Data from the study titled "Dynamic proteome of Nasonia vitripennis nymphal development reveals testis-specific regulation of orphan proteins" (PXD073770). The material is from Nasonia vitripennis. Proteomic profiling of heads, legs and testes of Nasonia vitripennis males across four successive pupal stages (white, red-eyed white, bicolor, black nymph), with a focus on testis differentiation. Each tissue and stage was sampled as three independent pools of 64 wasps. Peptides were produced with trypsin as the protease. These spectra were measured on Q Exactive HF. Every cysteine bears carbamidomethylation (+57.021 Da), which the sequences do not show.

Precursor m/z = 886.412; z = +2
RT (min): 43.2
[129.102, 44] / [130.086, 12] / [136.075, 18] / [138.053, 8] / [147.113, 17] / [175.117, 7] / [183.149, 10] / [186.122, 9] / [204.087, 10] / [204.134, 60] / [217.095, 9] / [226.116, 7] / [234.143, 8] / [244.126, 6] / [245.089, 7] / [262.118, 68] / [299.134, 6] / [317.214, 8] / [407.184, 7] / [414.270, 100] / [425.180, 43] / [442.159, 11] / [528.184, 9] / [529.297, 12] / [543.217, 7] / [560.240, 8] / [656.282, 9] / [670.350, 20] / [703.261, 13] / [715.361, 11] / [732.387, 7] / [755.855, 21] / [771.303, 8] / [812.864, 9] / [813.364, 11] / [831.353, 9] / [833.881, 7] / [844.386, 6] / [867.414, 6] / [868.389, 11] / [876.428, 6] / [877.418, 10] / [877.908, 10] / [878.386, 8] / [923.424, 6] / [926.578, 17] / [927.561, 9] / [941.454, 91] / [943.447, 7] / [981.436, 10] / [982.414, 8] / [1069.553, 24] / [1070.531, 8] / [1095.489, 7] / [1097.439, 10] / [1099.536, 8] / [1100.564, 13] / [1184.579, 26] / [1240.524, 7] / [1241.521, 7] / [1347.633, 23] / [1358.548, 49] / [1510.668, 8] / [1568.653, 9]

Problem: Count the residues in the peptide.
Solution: Number of residues: 15.

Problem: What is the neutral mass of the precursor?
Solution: 1770.809 Da, where the mass equals 2 times (m/z − 1.00728).

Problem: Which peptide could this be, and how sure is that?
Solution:
  FNYYDKPEGEDPIGK (confident, 99%)

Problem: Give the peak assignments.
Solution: {"y4": 414.270, "y9": 941.454, "b2": 262.118, "y2": 204.134, "b11": 1358.548, "y1-H2O": 129.102, "b3": 425.180, "y11": 1184.579, "y10": 1069.553, "y12": 1347.633, "y13++": 755.855, "immonium Y": 136.075, "y1": 147.113, "b5": 703.261, "y5": 529.297, "y1-NH3": 130.086, "y7": 715.361, "internal-YYD": 442.159, "b14++": 813.364, "prec-NH3++": 877.908, "y2-H2O": 186.122, "y3": 317.214, "b2-NH3": 245.089, "internal-DK": 244.126}

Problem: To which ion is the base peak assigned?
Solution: m/z 414.270 represents y4, namely the last 4 residues (PIGK), charge 1+.

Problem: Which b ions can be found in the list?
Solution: b2, b3, b5, b11 and b14.

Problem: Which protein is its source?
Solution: NADH dehydrogenase [ubiquinone] 1 alpha subcomplex subunit 11 (100119331, A0A7M7LVG9), residues 11 to 25.